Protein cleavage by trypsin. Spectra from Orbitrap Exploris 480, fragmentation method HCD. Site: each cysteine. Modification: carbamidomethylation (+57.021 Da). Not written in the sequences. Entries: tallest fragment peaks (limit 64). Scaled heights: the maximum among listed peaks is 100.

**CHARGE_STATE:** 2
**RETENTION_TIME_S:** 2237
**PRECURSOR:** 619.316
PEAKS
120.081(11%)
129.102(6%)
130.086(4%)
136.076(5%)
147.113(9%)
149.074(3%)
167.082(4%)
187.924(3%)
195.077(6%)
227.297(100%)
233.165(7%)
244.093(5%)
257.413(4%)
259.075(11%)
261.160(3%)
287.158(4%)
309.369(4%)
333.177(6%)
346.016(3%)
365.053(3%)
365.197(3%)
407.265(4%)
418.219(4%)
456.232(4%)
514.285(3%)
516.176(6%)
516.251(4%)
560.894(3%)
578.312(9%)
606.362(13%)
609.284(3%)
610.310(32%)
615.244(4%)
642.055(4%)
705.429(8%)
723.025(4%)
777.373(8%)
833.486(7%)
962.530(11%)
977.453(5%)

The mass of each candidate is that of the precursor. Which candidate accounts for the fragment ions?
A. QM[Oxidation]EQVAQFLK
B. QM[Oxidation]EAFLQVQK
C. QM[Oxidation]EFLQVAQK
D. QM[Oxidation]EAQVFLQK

A, peptide QM[Oxidation]EQVAQFLK. Matched ions (b and y): 6 for A, 3 for B, 3 for C and 3 for D.

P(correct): 0.99
Peak annotations: 610.310: p-H2O²⁺, 606.362: y5, 259.075: b2-NH3, 120.081: imm(F), 962.530: y8, 147.113: y1, 705.429: y6, 833.486: y7, 129.102: y1-H2O, 516.176: b4-NH3, 407.265: y3, 130.086: y1-NH3, 615.244: b5-NH3